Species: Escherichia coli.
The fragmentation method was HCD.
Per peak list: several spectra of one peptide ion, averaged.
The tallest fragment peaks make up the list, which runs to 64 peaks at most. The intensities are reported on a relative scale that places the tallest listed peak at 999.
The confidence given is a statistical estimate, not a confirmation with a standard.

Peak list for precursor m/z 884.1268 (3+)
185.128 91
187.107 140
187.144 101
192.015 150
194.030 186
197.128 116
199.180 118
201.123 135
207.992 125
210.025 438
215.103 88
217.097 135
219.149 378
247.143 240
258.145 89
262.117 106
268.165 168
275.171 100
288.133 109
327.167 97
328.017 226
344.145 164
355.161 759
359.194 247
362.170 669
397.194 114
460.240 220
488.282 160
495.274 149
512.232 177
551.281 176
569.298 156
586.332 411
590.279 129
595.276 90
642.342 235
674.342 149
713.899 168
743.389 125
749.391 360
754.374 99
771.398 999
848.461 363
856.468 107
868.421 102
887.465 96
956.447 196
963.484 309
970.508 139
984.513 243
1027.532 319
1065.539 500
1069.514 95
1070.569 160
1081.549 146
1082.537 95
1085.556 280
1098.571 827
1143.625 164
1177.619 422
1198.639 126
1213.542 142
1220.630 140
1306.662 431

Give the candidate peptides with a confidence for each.
MIIHFTLNGAPQELTVNPGENVQK
Assignment confidence: near certain
Lower-ranked matches: -

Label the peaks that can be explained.
* 771.398 = y7
* 1098.571 = b10
* 355.161 = PQE internal
* 1306.662 = b12-NH3
* 1177.619 = b11-H2O
* 1027.532 = b9
* 1085.556 = y10
* 984.513 = y9
* 642.342 = b5
* 1070.569 = a10
* 488.282 = y4
* 569.298 = PQELT internal
* 674.342 = y6
* 495.274 = b4
* 1081.549 = b10-NH3
* 970.508 = b8
* 1198.639 = y11
* 743.389 = b6
* 856.468 = b7
* 868.421 = y8-NH3
* 275.171 = y2
* 754.374 = y7-NH3
* 1082.537 = b10-NH3 M+1
* 258.145 = y2-NH3

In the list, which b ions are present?
b4, b5, b6, b7, b8, b9 and b10.

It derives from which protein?
Probable hypoxanthine oxidase XdhD (xdhD, Q46814), residues 1 to 24.